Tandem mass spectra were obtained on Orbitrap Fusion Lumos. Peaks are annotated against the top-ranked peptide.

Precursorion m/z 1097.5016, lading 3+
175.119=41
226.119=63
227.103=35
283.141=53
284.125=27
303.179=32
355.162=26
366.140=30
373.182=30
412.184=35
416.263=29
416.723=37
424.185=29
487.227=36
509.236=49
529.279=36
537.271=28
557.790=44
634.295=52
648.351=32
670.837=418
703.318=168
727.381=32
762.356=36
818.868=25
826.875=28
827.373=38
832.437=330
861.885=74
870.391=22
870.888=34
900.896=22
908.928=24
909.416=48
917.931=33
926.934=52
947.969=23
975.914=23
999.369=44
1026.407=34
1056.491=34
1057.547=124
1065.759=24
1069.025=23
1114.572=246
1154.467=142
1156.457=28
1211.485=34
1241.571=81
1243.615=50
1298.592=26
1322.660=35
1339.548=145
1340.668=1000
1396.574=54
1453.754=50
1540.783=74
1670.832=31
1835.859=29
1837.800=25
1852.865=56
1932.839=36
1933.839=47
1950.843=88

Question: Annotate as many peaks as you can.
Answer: {"y1+": 175.119, "y2+": 303.179, "y3+": 416.263, "y5+": 648.351, "y7+": 832.437, "y7++": 416.723, "y9+": 1057.547, "y9++": 529.279, "y10+": 1114.572, "y10++": 557.790, "y11+": 1243.615, "y12+": 1340.668, "y12++": 670.837, "y13+": 1453.754, "y13++": 727.381, "y14+": 1540.783, "y17++": 947.969, "y20++": 1069.025, "b3+": 373.182, "b4+": 487.227, "b5+": 634.295, "b8+": 1026.407, "b9+": 1154.467, "b10+": 1211.485, "b11+": 1339.548, "b12+": 1396.574, "b17+": 1950.843, "y12-H2O+": 1322.660, "b6-H3PO4+": 703.318, "b9-H3PO4+": 1056.491, "b11-H3PO4+": 1241.571, "b12-H3PO4+": 1298.592, "b14-H3PO4++": 762.356, "b15-H3PO4++": 826.875, "b16-H3PO4++": 870.391, "b17-H3PO4+": 1852.865, "b17-H2O+": 1932.839, "b17-H3PO4++": 926.934, "internal-PQ": 226.119, "internal-PE": 227.103, "internal-QGP": 283.141, "internal-PEG": 284.125, "internal-PQE": 355.162, "internal-GPQE": 412.184, "internal-PEGPQ": 509.236, "b15-H3PO4++ 13C": 827.373, "b16-H3PO4++ 13C": 870.888, "b17-H2O+ 13C": 1933.839}

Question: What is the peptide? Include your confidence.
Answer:
1. TDRNFS(+79.97)PQQGQGPQESLPEGPQPSTMIQR (prob. 99%)

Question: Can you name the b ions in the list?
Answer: b3, b4, b5, b8, b9, b10, b11, b12 and b17.

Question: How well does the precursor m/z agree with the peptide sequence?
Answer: Calculated m/z: 1097.5014; error: +0.2 ppm.